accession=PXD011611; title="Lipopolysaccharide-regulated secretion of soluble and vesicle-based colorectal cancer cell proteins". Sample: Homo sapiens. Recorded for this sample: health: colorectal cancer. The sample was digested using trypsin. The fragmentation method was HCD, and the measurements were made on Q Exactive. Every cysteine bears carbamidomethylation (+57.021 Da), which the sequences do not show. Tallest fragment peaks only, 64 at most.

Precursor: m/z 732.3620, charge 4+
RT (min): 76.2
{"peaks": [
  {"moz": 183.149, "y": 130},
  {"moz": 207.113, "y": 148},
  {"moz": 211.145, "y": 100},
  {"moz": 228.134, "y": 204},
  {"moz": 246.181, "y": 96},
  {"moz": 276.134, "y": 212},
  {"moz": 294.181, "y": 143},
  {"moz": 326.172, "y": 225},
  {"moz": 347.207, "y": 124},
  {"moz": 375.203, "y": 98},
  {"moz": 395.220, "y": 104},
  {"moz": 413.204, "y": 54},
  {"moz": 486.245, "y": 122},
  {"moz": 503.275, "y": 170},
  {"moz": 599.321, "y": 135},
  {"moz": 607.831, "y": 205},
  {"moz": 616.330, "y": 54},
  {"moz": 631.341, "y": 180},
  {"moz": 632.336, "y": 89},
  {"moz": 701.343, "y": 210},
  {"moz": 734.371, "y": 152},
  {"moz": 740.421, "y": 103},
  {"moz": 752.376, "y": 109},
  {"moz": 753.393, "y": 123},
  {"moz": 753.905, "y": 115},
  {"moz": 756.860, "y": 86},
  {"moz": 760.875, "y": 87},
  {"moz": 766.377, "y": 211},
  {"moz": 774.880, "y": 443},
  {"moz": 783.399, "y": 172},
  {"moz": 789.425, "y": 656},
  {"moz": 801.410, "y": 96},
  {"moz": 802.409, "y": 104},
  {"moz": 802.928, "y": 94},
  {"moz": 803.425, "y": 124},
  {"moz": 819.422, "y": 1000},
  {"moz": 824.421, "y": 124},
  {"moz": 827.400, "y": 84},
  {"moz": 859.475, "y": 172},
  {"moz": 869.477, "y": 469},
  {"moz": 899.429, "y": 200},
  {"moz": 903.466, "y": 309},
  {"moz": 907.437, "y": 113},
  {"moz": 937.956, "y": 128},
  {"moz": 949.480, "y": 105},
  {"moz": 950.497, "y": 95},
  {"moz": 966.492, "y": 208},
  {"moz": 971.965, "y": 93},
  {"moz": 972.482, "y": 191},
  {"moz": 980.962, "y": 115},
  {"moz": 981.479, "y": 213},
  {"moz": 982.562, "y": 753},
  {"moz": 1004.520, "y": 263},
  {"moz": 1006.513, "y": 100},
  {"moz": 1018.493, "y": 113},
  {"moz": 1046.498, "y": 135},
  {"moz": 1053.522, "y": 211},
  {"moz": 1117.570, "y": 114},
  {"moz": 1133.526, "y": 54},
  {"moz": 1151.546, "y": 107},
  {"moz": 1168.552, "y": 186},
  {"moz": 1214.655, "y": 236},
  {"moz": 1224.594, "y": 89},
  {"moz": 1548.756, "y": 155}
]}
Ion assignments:
m/z 246.18: y2
m/z 631.34: y5
m/z 819.42: y7
m/z 966.49: y8
m/z 1053.52: y9
m/z 1168.55: y10
m/z 228.13: b3
m/z 375.20: b4
m/z 701.34: b13^2
m/z 1548.76: b14
m/z 774.88: b14^2
m/z 801.41: y7-H2O
m/z 907.44: b9-H2O
m/z 971.97: b18-H2O^2
m/z 347.21: a4
m/z 276.13: internal GAF
m/z 326.17: internal PLD
m/z 413.20: internal PLDS
Match: VGAFQFSSTPHLEFPLDSFSTQQEVK
P(correct): 90%
Modifications: none
Molecular formula: C134H196N32O42
Theoretical neutral mass: 2925.4185 Da
Backbone bonds with an ion: 10 of 25
Species: Homo sapiens
Observed mass: 2925.419 Da
Residues whose order the peaks leave open: V1-A3, Q5-E13, P15-L16, S20-T21, Q22-E24, V25-K26